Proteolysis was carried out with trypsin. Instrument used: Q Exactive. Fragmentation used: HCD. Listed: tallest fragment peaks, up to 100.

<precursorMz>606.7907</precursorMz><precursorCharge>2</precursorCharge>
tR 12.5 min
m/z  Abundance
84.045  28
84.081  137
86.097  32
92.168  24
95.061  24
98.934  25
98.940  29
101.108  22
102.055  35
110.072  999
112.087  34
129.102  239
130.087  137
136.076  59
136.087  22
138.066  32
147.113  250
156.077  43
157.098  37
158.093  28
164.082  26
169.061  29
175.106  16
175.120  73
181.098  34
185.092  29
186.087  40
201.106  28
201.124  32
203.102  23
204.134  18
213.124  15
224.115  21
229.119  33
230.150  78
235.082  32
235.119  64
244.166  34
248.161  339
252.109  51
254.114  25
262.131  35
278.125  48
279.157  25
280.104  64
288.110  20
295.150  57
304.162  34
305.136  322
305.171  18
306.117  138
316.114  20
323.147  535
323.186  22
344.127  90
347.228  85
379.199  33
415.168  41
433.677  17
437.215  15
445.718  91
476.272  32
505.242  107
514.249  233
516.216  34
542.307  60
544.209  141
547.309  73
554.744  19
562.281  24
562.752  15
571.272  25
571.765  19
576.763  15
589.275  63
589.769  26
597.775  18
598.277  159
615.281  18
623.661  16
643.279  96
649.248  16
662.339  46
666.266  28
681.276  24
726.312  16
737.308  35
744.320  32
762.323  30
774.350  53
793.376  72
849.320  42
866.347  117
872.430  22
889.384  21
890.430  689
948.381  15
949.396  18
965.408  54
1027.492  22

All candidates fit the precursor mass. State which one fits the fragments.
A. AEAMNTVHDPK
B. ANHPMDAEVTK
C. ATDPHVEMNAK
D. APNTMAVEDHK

(B)

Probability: 99%
Fragment assignments:
110.072 → immonium H
890.430 → y8
323.147 → b3
248.161 → y2
305.136 → b3-H2O
147.113 → y1
129.102 → y1-H2O
514.249 → y9++
598.277 → precursor-NH3++
544.209 → PMDAE internal
306.117 → b3-NH3
84.081 → immonium K-NH3
130.087 → y1-NH3
866.347 → b8
505.242 → y9-H2O++
643.279 → PMDAEV internal
445.718 → y8++
344.127 → PMD internal
347.228 → y3
230.150 → y2-H2O
547.309 → y5
793.376 → y7
235.119 → HP internal
295.150 → a3
965.408 → b9
252.109 → NH internal
662.339 → y6
849.320 → b8-NH3
415.168 → PMDA internal
186.087 → b2
102.055 → immonium E
737.308 → b7
229.119 → EV internal
201.124 → VT internal
476.272 → y4
169.061 → b2-NH3
666.266 → b6
84.045 → immonium E-H2O
158.093 → a2
571.272 → y10++
101.108 → immonium K
1027.492 → y9
224.115 → NH-CO internal
316.114 → DAE internal
433.677 → b8++
562.752 → y10-NH3++
948.381 → b9-NH3